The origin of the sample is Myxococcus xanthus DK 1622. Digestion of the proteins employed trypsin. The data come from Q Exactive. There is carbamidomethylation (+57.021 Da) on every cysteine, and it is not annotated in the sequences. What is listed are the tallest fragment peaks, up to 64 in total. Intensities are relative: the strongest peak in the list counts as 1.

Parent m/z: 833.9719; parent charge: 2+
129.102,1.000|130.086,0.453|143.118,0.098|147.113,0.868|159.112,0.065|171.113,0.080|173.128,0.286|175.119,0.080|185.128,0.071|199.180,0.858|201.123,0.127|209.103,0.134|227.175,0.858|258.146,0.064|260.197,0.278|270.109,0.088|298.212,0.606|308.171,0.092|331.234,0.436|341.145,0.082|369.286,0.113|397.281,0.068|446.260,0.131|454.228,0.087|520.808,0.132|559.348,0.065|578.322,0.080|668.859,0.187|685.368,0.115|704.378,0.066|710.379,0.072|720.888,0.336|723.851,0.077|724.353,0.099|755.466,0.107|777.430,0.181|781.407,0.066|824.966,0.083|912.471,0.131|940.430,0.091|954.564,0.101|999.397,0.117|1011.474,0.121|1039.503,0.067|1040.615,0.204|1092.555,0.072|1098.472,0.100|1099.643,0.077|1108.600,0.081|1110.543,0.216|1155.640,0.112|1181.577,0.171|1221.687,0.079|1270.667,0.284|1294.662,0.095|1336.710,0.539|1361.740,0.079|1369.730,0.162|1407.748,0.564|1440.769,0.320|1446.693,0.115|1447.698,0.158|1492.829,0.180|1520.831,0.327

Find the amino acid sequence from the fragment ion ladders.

A neutral mass of 1665.929 Da follows from the precursor at m/z 833.9719 with charge 2+.

y series (read from the C-terminus; start 19.018, water plus a proton):
y1 147.113: +128.095 = K
y2 260.197: +113.084 = L/I
y3 331.234: +71.037 = A
y4 446.260: +115.026 = D
y5 559.348: +113.088 = L/I
y7 755.466: +196.118 = a gap consistent with P + V
y9 1040.615: +285.149 = a gap consistent with E + R, or V + W
y10 1155.640: +115.025 = D
y11 1270.667: +115.027 = D
y12 1369.730: +99.063 = V
y13 1440.769: +71.039 = A
From the end of the y ladder to the whole peptide (MH+): 226.17 = maybe L/I + L/I

Reading from the N-terminal end, the b series starts at a proton (1.007):
b2 227.175: +226.168 = maybe L/I + L/I
b3 298.212: +71.037 = A
b4 397.281: +99.069 = V
b? 912.471: +515.190 = a gap of unknown composition
b? 1108.600: +196.129 = a gap consistent with P + V
b? 1221.687: +113.087 = L/I
b? 1336.710: +115.023 = D
b? 1407.748: +71.038 = A
b? 1520.831: +113.083 = L/I
From the final b ion to the whole peptide (MH+ minus water): 128.09 = K

That gives {226.168}AVDD{285.149}{196.129}LDALK; these steps do not settle the rest. I and L are not distinguished.

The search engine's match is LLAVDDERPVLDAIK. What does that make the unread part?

- LL: calculated 226.168, observed 226.168
- ER: calculated 285.144, observed 285.149
- PV: calculated 196.121, observed 196.129
Its calculated mass is 1665.930 Da, and the precursor gives 1665.929.

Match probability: 0.99
Peaks accounted for: 129.102 -> y1-H2O, 130.086 -> y1-NH3, 143.118 -> int. AV-CO, 147.113 -> y1, 171.113 -> int. AV, 185.128 -> int. LA, 199.180 -> a2, 227.175 -> b2, 260.197 -> y2, 298.212 -> b3, 331.234 -> y3, 369.286 -> a4, 397.281 -> b4, 446.260 -> y4, 520.808 -> y9++, 559.348 -> y5, 578.322 -> y10++, 668.859 -> b12++, 685.368 -> y12++, 704.378 -> b13++, 720.888 -> y13++, 755.466 -> y7, 777.430 -> y14++, 824.966 -> prec-H2O++, 912.471 -> b8, 1040.615 -> y9, 1108.600 -> b10, 1155.640 -> y10, 1221.687 -> b11, 1270.667 -> y11, 1336.710 -> b12, 1369.730 -> y12, 1407.748 -> b13, 1440.769 -> y13, 1492.829 -> a14, 1520.831 -> b14